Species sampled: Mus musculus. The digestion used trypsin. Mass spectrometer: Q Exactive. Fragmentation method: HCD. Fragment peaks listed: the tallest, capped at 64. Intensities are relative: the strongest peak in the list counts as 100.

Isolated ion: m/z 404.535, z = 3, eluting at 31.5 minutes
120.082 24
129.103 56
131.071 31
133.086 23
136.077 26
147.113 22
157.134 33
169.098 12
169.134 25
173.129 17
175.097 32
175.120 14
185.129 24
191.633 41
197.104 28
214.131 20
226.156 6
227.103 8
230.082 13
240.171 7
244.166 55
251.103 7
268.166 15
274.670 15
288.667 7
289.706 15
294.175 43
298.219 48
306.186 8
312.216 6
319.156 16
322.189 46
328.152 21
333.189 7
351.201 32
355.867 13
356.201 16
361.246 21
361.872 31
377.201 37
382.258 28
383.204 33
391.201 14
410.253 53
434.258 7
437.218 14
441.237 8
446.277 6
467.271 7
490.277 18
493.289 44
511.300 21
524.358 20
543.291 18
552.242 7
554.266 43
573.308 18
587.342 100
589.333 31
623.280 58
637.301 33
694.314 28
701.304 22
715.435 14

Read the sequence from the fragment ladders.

The neutral mass of the precursor (m/z 404.535, 3+) is 1210.583 Da.

The y-ion series, read from the C-terminus, with a start of 19.018 (water plus a proton):
y1 147.113: +128.095 = K
y2 244.166: +97.053 = P
y3 391.201: +147.035 = M(+15.99)
y4 554.266: +163.065 = Y
y5 701.304: +147.038 = M(+15.99)
Spacing between the final y ion and MH+: 510.29 = an unassigned stretch

b ladder, starting at 1.007 for a proton, read from the N-terminus:
b2 214.131: +213.124 = perhaps G + R, or N + V (order unknown)
b4 410.253: +196.122 = perhaps P + V (order unknown)
b5 511.300: +101.047 = T

The steps fix [213.124][196.122]TM[+15.9949]YM[+15.9949]PK, where a mass stands for residues that they leave open.

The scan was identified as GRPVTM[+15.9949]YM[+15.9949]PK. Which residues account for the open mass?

The gap of 213.124 is GR, calculated 213.123.
The gap of 196.122 is PV, calculated 196.121.
The peptide's calculated mass is 1210.584 Da.

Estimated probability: 99%
Labelled peaks: [(129.103, "y1-H2O"), (244.166, "y2"), (410.253, "b4"), (493.289, "b5-H2O"), (554.266, "y4"), (383.204, "prec-CH4SO^3"), (637.301, "y5-CH4SO"), (382.258, "a4"), (197.104, "b2-NH3"), (136.077, "immonium Y"), (701.304, "y5"), (147.113, "y1"), (511.300, "b5"), (214.131, "b2"), (391.201, "y3"), (226.156, "y2-H2O")]